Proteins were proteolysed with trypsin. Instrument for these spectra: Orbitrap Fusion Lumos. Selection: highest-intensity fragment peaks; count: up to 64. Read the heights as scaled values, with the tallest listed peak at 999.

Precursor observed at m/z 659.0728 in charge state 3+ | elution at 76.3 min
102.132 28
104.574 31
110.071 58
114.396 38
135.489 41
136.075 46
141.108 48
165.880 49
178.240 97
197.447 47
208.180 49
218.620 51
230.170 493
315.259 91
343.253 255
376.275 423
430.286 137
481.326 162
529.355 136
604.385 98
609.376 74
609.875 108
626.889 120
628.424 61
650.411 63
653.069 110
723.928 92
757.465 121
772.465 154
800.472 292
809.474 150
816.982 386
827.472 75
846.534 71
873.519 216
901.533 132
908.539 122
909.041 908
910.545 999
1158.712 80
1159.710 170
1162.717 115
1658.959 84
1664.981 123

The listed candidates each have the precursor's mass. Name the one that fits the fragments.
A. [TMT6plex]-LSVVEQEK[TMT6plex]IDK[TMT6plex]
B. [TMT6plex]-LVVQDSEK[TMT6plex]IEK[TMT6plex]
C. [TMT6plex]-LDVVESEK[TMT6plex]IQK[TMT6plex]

A, sequence [TMT6plex]-LSVVEQEK[TMT6plex]IDK[TMT6plex]. Ion types: b and y; matched: 12 for A, 4 for B and 4 for C.

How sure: 99%
Ions assigned: 230.170 cleaved tag, 376.275 y1, 816.982 y10²⁺, 800.472 b10²⁺, 343.253 b1, 481.326 y4²⁺, 430.286 b2, 529.355 b3, 757.465 b5, 653.069 parent-H2O³⁺, 609.875 y6²⁺, 604.385 y3, 723.928 y8²⁺, 315.259 a1, 628.424 b4